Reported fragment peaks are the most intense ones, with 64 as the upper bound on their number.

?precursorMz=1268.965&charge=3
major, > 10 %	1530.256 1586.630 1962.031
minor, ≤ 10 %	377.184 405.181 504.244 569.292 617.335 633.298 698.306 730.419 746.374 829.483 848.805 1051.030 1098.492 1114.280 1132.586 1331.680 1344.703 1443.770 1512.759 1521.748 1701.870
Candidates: {"M(+15.99)TGVVEIPEGNGSGVVWDGQGYIVTNYHVIGNALSR": 0.90}
Mods: oxidation on M1
Calculated monoisotopic mass: 3803.8577 Da
Backbone bonds with an ion: 11 of 35
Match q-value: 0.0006
Measured neutral mass: 3803.873 Da
Order not fixed by the main ion series: M1-V4, P8-N11, G12-D18, G19-I23, T25-H28, G31-R36
Interpreted peaks: 377.184 a4 | 405.181 b4 | 504.244 b5 | 569.292 b6-64 | 617.335 y6 | 633.298 b6 | 730.419 y7 | 746.374 b7 | 829.483 y8 | 1331.680 y25^2 | 1344.703 y12 | 1443.770 y13 | 1521.748 y29-17^2 | 1530.256 y29^2 | 1962.031 y18

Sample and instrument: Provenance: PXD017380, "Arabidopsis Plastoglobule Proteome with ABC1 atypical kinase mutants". Biological source: Arabidopsis thaliana. The sample: strain: Col-0; time: 2.5 weeks growth; medium: soil, 16 hour photoperiod. Digestion protease: trypsin. Measured on Q Exactive.